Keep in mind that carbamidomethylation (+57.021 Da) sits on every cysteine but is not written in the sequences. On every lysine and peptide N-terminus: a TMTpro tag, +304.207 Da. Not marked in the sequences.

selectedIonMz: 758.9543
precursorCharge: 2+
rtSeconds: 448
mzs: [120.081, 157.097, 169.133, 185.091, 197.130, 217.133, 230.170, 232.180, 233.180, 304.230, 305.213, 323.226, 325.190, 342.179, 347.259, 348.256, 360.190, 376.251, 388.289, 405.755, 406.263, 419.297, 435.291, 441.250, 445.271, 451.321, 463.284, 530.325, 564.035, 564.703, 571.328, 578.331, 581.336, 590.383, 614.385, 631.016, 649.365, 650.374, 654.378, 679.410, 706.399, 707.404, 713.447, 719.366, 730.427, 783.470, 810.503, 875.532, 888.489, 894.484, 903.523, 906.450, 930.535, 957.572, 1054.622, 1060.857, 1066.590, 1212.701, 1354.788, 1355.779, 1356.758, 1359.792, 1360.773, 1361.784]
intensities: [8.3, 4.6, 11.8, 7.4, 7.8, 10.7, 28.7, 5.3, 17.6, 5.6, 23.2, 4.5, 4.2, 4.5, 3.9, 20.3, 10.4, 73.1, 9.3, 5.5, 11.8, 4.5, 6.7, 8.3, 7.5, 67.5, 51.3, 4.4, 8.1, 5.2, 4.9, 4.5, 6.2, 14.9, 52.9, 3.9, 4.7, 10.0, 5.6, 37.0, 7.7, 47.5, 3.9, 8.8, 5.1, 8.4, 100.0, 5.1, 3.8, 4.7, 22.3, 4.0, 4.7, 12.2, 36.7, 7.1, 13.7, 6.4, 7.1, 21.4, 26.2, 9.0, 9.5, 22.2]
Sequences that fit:
1. ASPFPVYK (99%)
Modified residues: only the fixed ones
Calculated mass: 1515.8946 Da
Matched intensity: 66%
Backbone bonds with an ion: 7 of 7
Source protein: Contactin-1 (CNTN1, Q12860)
Organism: Homo sapiens
Precursor neutral mass: 1515.894 Da
Peak annotations:
| m/z | ion |
|---|---|
| 451.321 | y1 |
| 614.385 | y2 |
| 713.447 | y3 |
| 810.503 | y4 |
| 405.755 | y4++ |
| 957.572 | y5 |
| 1054.622 | y6 |
| 571.328 | y7++ |
| 376.251 | b1 |
| 463.284 | b2 |
| 707.404 | b4 |
| 903.523 | b6 |
| 1066.590 | b7 |
| 445.271 | b2-H2O |
| 348.256 | a1 |
| 435.291 | a2 |
| 679.410 | a4 |
| 875.532 | a6 |
| 157.097 | SP-CO internal |
| 169.133 | PV-CO internal |
| 185.091 | SP internal |
| 197.130 | PV internal |
| 342.179 | PFP internal |
| 360.190 | PVY internal |
| 441.250 | PFPV internal |
| 120.081 | imm(F) |
| 305.213 | whole tag |

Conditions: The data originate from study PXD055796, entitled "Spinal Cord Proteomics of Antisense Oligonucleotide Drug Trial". Material from Homo sapiens was analysed. Conditions of this sample: run type: fraction series; material: spinal cord tissue; extract: high-pH reversed-phase peptide fraction; fraction: 28. The digestion used trypsin. Data were collected with HCD fragmentation on Orbitrap Astral.